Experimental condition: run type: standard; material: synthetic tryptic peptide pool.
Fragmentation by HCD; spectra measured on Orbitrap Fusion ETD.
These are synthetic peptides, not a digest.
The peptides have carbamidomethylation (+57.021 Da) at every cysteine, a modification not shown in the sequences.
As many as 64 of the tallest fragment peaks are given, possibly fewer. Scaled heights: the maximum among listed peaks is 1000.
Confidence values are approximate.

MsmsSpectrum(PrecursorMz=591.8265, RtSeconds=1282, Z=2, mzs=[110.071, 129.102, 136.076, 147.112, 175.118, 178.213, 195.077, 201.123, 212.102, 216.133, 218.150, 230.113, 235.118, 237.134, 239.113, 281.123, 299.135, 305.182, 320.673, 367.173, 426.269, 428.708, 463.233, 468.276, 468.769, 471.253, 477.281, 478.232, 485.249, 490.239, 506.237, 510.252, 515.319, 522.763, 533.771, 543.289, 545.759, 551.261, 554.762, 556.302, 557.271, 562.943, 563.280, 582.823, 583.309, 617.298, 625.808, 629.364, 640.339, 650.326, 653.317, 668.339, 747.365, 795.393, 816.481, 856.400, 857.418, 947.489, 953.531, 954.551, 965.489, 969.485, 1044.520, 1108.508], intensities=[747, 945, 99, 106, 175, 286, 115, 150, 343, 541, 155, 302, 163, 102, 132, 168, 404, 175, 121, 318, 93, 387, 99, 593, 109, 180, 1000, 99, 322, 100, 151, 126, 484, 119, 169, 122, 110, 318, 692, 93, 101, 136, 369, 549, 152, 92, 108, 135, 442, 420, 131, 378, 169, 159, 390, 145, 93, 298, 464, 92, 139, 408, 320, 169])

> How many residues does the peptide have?
Residues: 11.

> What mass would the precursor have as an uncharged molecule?
Subtract 1.00728 from the m/z and multiply the result by 2: 1181.638 Da.

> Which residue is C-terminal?
Alanine, written A.

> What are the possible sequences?
TQHTSLPLSKA (near certain)

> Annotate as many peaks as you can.
477.28 (y9^2+), 110.07 (Imm-H), 468.28 (y9-H2O^2+), 582.82 (precursor-H2O^2+), 216.13 (int SK), 515.32 (y5), 953.53 (y9), 640.34 (a6), 650.33 (b6-H2O), 816.48 (y8), 668.34 (b6), 212.10 (b2-H2O), 367.17 (b3), 230.11 (b2), 947.49 (b9-H2O), 305.18 (y3), 218.15 (y2), 583.31 (precursor-NH3^2+), 201.12 (y2-NH3), 239.11 (int HT), 426.27 (int PLSK), 954.55 (y9 13C)

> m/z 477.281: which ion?
m/z 477.281 corresponds to y9^2+, i.e. the last 9 residues (HTSLPLSKA), charge 2+.

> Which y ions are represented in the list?
y2, y3, y5, y8 and y9.

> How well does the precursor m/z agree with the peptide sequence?
A theoretical m/z of 591.8275 puts the error at -1.7 ppm.

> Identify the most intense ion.
The peak at m/z 477.281 comes from y9^2+, that is, the last 9 residues (HTSLPLSKA), charge 2+.